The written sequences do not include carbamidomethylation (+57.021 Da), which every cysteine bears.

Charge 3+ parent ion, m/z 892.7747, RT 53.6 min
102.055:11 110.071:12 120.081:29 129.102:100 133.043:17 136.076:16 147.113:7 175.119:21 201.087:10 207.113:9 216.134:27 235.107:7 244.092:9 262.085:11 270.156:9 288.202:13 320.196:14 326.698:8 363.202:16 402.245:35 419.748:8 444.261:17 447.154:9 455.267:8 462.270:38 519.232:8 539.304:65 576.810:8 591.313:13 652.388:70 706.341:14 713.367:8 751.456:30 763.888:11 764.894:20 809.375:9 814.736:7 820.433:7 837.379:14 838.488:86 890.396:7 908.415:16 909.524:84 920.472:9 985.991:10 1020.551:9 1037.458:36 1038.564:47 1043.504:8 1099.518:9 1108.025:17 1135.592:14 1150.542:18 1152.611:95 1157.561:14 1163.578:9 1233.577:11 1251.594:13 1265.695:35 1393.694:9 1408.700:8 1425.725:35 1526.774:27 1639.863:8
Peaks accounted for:
* 1152.611 = y10
* 838.488 = y7
* 909.524 = y8
* 652.388 = y5
* 539.304 = y4
* 1038.564 = y9
* 462.270 = b4
* 1037.458 = b9
* 1265.695 = y11
* 1425.725 = y12
* 402.245 = y3
* 751.456 = y6
* 120.081 = imm. F
* 216.134 = int. SK
* 1526.774 = y13
* 175.119 = y1
* 1150.542 = b10
* 444.261 = b4-H2O
* 133.043 = imm. C(cam)
* 1108.025 = y19(2+)
* 363.202 = b3
* 908.415 = b8
* 837.379 = b7
* 706.341 = b6
* 1135.592 = y10-NH3
* 1157.561 = y20(2+)
* 288.202 = y2
* 1251.594 = b11
* 591.313 = b5
* 110.071 = imm. H
* 102.055 = imm. E
* 262.085 = int. TC
* 763.888 = y13(2+)
* 1233.577 = b11-H2O
* 985.991 = y17(2+)
* 201.087 = int. AE
* 447.154 = int. EDMA
* 920.472 = y16(2+)
* 270.156 = y4(2+)
* 207.113 = a2
* 244.092 = int. NE
* 1020.551 = y9-H2O
* 1099.518 = y19-NH3(2+)
* 713.367 = y12(2+)
* 326.698 = y5(2+)
* 576.810 = y10(2+)
* 519.232 = b9(2+)
* 419.748 = y7(2+)
* 1408.700 = y12-NH3
* 455.267 = y8(2+)
* 1043.504 = y18(2+)
* 1639.863 = y14
* 820.433 = y14(2+)
* 814.736 = y21(3+)
* 235.107 = b2
Candidate peptides: {"FSKVEDMAELTCLNEASVLHNLR": "confident"}
Precursor error: -0.9 ppm
Protein's organism: Homo sapiens
Precursor neutral mass: 2675.302 Da

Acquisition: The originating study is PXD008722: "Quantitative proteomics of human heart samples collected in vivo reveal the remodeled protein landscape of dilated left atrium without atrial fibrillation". The sample analysed here came from Homo sapiens. Sample details: material: right atrium biopsy; clinical group: mitral valve regurgitation; fraction: 3. Protease used: trypsin. Spectra from Q Exactive, fragmentation method HCD.